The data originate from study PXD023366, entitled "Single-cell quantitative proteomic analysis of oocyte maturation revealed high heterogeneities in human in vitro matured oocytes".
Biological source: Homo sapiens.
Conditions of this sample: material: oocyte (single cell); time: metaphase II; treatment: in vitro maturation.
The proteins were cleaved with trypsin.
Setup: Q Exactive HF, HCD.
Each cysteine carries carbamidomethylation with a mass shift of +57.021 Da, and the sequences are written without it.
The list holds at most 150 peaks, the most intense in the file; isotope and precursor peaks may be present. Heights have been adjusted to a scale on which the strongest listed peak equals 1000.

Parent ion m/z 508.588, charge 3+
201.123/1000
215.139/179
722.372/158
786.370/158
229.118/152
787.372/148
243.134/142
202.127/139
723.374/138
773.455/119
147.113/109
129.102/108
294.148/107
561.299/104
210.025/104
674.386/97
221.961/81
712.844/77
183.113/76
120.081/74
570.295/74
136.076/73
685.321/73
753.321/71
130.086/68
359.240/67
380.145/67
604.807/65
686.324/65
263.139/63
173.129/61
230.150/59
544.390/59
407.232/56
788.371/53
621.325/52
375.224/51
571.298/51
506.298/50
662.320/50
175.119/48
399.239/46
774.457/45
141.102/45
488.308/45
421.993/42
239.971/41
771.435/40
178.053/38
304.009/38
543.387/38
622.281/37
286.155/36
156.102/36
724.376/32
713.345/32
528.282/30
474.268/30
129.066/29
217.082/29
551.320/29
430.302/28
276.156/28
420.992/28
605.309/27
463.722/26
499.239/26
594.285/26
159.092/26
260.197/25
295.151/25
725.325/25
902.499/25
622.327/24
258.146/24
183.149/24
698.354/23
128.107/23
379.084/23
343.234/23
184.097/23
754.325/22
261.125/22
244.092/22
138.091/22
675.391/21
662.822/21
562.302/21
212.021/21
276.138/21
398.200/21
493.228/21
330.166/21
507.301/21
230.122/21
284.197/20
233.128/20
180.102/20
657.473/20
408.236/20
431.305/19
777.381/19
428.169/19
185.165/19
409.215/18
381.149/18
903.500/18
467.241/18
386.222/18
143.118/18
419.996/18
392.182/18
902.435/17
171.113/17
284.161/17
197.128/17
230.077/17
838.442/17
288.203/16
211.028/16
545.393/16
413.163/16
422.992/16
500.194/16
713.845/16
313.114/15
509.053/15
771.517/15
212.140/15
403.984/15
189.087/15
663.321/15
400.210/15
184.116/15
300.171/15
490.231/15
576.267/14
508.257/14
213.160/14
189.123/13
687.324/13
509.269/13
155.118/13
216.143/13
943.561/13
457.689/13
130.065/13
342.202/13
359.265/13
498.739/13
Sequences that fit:
- VTDQGVMPLSDALR with a sodium ion in place of a proton (+21.982 Da) (unlocalised) (0.90)
From protein: NACHT, LRR and PYD domains-containing protein 5 (NLRP5, P59047); Position in protein: 906-919
Peaks accounted for:
173.129 → a2+
175.119 → y1+
183.113 → b2-H2O+
184.116 → b2-H2O+ 13C
201.123 → b2+
202.127 → b2+ 13C
288.203 → y2+
359.240 → y3+
386.222 → y7++
474.268 → y4+
561.299 → y5+
562.302 → y5+ 13C
594.285 → a6+
622.281 → b6+
662.320 → y12++
662.822 → y12++ 13C
663.321 → y12++ 13C2
674.386 → y6+
675.391 → y6+ 13C
712.844 → y13++
713.345 → y13++ 13C
713.845 → y13++ 13C2
725.325 → a7+
753.321 → b7+
754.325 → b7+ 13C
771.435 → y7+